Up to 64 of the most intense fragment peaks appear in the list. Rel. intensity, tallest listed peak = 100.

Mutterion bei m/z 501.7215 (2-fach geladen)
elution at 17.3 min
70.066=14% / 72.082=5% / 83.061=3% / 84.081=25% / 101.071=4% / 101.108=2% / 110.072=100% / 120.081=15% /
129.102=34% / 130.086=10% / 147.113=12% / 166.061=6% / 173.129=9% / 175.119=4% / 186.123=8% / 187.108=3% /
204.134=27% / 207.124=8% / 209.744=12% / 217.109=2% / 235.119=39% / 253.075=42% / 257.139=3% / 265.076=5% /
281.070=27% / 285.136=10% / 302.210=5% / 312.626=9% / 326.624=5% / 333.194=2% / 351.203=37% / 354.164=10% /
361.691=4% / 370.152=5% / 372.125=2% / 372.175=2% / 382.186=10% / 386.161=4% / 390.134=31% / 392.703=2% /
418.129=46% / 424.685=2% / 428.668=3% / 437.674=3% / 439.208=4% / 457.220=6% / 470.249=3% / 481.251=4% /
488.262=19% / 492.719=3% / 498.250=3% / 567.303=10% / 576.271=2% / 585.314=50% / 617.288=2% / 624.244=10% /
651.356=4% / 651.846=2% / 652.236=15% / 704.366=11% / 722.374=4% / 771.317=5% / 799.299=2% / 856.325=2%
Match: C(pyrocam)HHPHFGK
Probability: 75%
Also possible: none
Observed mass: 1001.428 Da
Fragment annotation: 110.072 imm. H, 585.314 y5, 418.129 b3, 253.075 a2, 235.119 internal HP, 351.203 y3, 129.102 y1-H2O, 390.134 a3, 281.070 b2, 204.134 y2, 84.081 imm. K-NH3, 488.262 y4, 120.081 imm. F, 652.236 b5, 70.066 imm. P, 147.113 y1, 285.136 internal HF, 382.186 internal PHF, 130.086 y1-NH3, 624.244 a5, 207.124 internal HP-CO, 186.123 y2-H2O, 326.624 b5(2+), 439.208 internal PHFG, 361.691 y6(2+), 722.374 y6, 492.719 precursor-H2O(2+), 428.668 b7(2+), 257.139 internal HF-CO, 470.249 y4-H2O, 187.108 y2-NH3, 856.325 b7, 101.108 imm. K, 372.175 internal HHP, 333.194 y3-H2O

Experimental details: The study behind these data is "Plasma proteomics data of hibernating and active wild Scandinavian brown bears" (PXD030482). Species: Ursus arctos arctos. The sample: material: blood plasma (EDTA); extract: 50K MWCO filter permeate. Digest: trypsin. Spectra were acquired by HCD fragmentation; the instrument was Q Exactive HF.